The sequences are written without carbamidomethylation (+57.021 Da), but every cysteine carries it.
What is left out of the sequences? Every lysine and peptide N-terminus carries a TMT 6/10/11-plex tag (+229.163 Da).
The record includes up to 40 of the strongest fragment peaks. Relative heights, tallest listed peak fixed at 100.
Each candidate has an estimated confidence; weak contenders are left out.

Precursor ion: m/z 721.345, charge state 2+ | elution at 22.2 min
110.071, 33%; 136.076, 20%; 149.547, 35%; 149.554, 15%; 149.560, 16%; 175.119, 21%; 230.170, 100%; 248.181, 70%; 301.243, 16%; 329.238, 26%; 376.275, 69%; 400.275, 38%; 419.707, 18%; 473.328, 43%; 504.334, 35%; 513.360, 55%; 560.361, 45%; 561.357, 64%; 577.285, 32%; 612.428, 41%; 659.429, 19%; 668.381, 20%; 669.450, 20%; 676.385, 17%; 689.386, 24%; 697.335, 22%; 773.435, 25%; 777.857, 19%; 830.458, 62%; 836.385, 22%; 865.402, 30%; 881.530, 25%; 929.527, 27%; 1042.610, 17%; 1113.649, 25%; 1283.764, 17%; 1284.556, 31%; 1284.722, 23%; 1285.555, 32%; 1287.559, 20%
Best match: TMDQMVSNMR (confidence 55%); alternatively none of these (confidence 45%)
Precursor neutral mass: 1440.675 Da
Matched peaks:
y1: 175.12
cleaved tag: 230.17
b3: 577.29
b5: 836.39
y7: 865.40

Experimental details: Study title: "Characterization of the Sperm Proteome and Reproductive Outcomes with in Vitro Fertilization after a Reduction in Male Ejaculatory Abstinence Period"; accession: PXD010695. The sample was sourced from Homo sapiens. Sample conditions: material: sperm from semen; clinical group: normal. Protein digestion was performed with trypsin. The instrument was Orbitrap Fusion, and the fragmentation method was HCD.